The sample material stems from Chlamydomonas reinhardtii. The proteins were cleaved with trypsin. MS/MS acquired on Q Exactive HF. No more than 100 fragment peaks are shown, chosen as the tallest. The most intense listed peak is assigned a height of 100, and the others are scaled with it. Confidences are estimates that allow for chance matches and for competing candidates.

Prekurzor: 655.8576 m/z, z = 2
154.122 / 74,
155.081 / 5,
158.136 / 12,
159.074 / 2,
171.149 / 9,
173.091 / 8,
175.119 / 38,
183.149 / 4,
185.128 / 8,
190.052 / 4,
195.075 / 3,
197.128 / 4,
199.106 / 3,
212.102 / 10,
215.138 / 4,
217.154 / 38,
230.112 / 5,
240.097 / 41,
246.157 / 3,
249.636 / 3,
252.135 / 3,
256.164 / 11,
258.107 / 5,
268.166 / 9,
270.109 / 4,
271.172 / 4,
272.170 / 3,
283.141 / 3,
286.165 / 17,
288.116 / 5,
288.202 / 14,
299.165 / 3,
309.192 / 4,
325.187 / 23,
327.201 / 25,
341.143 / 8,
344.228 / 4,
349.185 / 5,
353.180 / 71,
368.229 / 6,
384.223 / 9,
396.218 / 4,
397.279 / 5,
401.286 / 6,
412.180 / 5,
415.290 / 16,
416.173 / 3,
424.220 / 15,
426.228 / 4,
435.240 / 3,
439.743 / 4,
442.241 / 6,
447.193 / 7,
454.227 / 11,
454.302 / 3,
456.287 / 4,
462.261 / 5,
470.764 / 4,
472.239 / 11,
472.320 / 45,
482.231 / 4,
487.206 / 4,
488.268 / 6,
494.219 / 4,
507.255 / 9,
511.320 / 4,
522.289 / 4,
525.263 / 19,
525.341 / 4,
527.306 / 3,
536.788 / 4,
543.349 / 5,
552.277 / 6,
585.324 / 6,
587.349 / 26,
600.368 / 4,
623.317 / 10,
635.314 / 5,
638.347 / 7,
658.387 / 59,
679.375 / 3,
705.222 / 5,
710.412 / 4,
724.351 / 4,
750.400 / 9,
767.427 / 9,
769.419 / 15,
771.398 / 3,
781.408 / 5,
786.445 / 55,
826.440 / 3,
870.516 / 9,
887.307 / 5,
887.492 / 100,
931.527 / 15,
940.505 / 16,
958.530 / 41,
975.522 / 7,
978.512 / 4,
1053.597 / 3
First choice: (-17.03)-QQLATQADAIIR
Probability correct: 99%
PTMs: cyclisation to pyroglutamate on the N-terminus | Formula: C56H95N17O19 | Mass error: +1.2 ppm | Taxon: Chlamydomonas reinhardtii
Identified fragments:
- int(AT-H2O), 155.081
- int(AT), 173.091
- y1, 175.119
- int(LA), 185.128
- a2, 212.102
- int(TQ), 230.112
- b2, 240.097
- int(ADA), 258.107
- y2-NH3, 271.172
- y2, 288.202
- a3, 325.187
- b3, 353.180
- y3, 401.286
- int(TQAD), 416.173
- b4, 424.220
- y8-H2O 2+, 435.240
- y9-H2O 2+, 470.764
- y4, 472.320
- b5-H2O, 507.255
- b5, 525.263
- y10-H2O 2+, 527.306
- y5, 587.349
- b6-H2O, 635.314
- y6, 658.387
- y7-NH3, 769.419
- y7, 786.445
- y8, 887.492
- y9, 958.530
- y10-H2O, 1053.597